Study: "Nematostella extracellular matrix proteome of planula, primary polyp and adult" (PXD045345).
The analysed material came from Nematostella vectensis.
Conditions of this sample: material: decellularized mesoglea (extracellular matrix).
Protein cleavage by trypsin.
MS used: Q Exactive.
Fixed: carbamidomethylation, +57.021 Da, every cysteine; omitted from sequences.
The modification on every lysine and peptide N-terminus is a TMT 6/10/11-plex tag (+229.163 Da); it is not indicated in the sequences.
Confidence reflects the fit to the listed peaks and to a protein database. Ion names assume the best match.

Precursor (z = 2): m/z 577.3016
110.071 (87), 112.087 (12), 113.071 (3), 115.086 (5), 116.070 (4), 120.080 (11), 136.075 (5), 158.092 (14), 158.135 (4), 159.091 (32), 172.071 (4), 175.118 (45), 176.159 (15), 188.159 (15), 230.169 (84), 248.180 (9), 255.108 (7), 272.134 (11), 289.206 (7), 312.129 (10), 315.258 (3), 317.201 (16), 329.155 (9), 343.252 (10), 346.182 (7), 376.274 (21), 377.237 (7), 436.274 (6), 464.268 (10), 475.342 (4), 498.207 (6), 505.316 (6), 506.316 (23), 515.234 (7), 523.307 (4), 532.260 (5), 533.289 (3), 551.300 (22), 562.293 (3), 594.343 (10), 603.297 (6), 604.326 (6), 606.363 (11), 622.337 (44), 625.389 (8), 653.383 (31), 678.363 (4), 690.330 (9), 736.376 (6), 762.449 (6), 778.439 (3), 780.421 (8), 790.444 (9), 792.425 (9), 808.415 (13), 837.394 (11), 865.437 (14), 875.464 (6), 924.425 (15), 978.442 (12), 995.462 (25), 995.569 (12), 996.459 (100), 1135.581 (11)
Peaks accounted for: 175.118 = y1 | 346.182 = y3 | 532.260 = y4 | 603.297 = y5 | 690.330 = y6 | 837.394 = y7 | 317.201 = b1 | 464.268 = b2 | 551.300 = b3 | 622.337 = b4 | 808.415 = b5 | 865.437 = b6 | 158.092 = y1-NH3 | 272.134 = y2-NH3 | 329.155 = y3-NH3 | 515.234 = y4-NH3 | 533.289 = b3-H2O | 604.326 = b4-H2O | 289.206 = a1 | 436.274 = a2 | 523.307 = a3 | 594.343 = a4 | 780.421 = a5 | 112.087 = immonium R-NH3 | 120.080 = immonium F | 159.091 = immonium W | 230.169 = intact tag
Peptide: SFSAWGNR
Match confidence: 0.99
PTMs: only the fixed ones
Calculated monoisotopic mass: 1152.5879 Da
Explained intensity: 45%
Cleavages seen: 7 of 7
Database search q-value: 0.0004
Source protein: Complement component C3 (NvC3-1, B9X080)
Organism: Nematostella vectensis
Neutral mass: 1152.589 Da